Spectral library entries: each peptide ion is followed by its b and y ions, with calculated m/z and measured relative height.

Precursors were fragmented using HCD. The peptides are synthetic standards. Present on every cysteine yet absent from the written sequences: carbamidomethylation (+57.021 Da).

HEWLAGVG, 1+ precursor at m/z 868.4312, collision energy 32
(267.109, 1.00)(b2) (453.188, 0.92)(b3) (566.272, 0.54)(b4) (637.309, 0.38)(b5) (694.331, 0.30)(b6)
(793.399, 0.33)(b7)

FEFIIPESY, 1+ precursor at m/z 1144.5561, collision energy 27
(182.081, 0.01)(y1) (269.113, 0.05)(y2) (277.118, 0.20)(b2) (398.156, 0.03)(y3) (424.187, 0.73)(b3)
(495.209, 1.00)(y4) (537.271, 0.66)(b4) (608.293, 0.15)(y5) (650.355, 0.10)(b5)

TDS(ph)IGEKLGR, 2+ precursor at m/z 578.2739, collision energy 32
(175.119, 0.12)(y1) (217.082, 0.16)(b2) (232.140, 0.16)(y2) (330.195, 0.07)(y6 2+) (345.224, 0.18)(y3)
(384.080, 0.06)(b3) (386.737, 0.20)(y7 2+) (470.237, 0.08)(y8 2+) (473.319, 0.18)(y4) (602.362, 0.12)(y5)
(659.383, 1.00)(y6) (772.468, 0.30)(y7) (939.466, 0.03)(y8)

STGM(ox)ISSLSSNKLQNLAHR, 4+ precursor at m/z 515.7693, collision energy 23
(175.119, 0.05)(y1) (189.087, 0.24)(b2) (312.178, 0.02)(y2) (327.198, 0.61)(y8 3+) (383.215, 0.17)(y3)
(393.144, 0.05)(b4) (423.234, 0.17)(y11 3+) (460.928, 0.10)(y12 3+) (489.939, 0.05)(y13 3+) (518.950, 0.12)(y14 3+)
(547.315, 0.07)(y9 2+) (556.644, 0.07)(y15 3+) (590.831, 0.34)(y10 2+) (605.656, 0.02)(y16 3+) (610.342, 0.05)(y5)
(624.663, 0.66)(y17 3+) (634.347, 1.00)(y11 2+) (658.346, 0.10)(y18 3+) (680.292, 0.10)(b7) (690.889, 0.17)(y12 2+)
(734.405, 0.29)(y13 2+) (777.921, 0.20)(y14 2+) (782.885, 0.07)(b15 2+) (834.463, 0.12)(y15 2+)

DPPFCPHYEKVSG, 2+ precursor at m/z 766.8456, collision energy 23
(213.087, 0.03)(b2) (310.140, 0.01)(b3) (390.235, 0.02)(y4) (617.239, 0.02)(b5) (636.279, 0.03)(b10 2+)
(660.806, 0.09)(y11 2+) (682.341, 0.01)(y6) (685.814, 0.08)(b11 2+) (709.332, 1.00)(y12 2+) (729.330, 0.05)(b12 2+)
(916.452, 0.03)(y8) (1320.604, 0.03)(y11)

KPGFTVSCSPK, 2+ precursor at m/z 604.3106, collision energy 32
(147.113, 0.09)(y1) (226.155, 0.42)(b2) (244.166, 0.65)(y2) (266.150, 0.02)(b5 2+) (283.176, 0.03)(b3)
(331.198, 0.14)(y3) (430.245, 0.07)(b4) (491.228, 0.08)(y4) (531.258, 0.08)(b10 2+) (540.263, 0.85)(y10 2+)
(578.260, 0.28)(y5) (630.361, 0.05)(b6) (677.329, 0.16)(y6) (717.393, 0.04)(b7) (778.376, 0.32)(y7)
(877.424, 0.05)(b8) (925.445, 0.19)(y8) (964.456, 0.30)(b9) (982.466, 0.60)(y9) (1061.508, 0.06)(b10)
(1079.519, 1.00)(y10)

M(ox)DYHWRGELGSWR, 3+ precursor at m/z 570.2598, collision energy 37
(175.119, 0.49)(y1) (263.070, 0.14)(b2) (361.198, 0.05)(y2) (426.133, 0.10)(b3) (448.230, 0.05)(y3)
(480.754, 0.15)(y8 2+) (505.252, 0.27)(y4) (573.794, 1.00)(y9 2+) (618.336, 0.22)(y5) (642.323, 0.93)(y10 2+)
(723.855, 0.44)(y11 2+) (747.378, 0.09)(y6) (781.368, 0.27)(y12 2+) (804.400, 0.23)(y7)